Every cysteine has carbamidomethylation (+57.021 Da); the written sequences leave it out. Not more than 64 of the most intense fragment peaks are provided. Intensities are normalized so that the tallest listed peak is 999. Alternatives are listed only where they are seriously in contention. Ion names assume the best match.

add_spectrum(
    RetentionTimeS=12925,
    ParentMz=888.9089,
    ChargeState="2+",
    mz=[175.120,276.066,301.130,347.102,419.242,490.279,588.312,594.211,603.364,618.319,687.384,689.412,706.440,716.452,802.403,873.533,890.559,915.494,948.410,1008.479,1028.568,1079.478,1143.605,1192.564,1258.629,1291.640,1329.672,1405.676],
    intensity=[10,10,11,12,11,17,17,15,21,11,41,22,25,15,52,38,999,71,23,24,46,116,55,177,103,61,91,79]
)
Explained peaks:
mz,ion
175.120,y1
588.312,y5
687.384,y6
802.403,y7
915.494,y8
1028.568,y9
1143.605,y10
1258.629,y11
1329.672,y12
276.066,b2
347.102,b3
Leading candidate: CDATADDIIDVIEGNR (0.99)
Modified residues: only the fixed ones
Chemical formula: C71H117N21O30S
Source protein: Developmentally-regulated GTP-binding protein 1 (BN1205_104020, B9PNY3)
Position in protein: 223-238
Organism: Toxoplasma gondii
Stretches of unproven order: C1-D2, I12-N15

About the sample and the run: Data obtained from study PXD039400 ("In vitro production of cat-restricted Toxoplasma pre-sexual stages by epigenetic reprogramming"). Organisms in this study: Homo sapiens and Toxoplasma gondii RH. Conditions of this sample: strain: RH AP2XII-1 mAID / AP2XI-2 mAID; material: infected human foreskin fibroblast cells; genotype: AP2XII-1 and AP2XI-2 conditional double knockdown (auxin-inducible degron); treatment: indole-3-acetic acid (AP2 depletion); time: 48 h; medium: DMEM with 10% fetal bovine serum. Digest: trypsin. These spectra were measured on Q Exactive HF.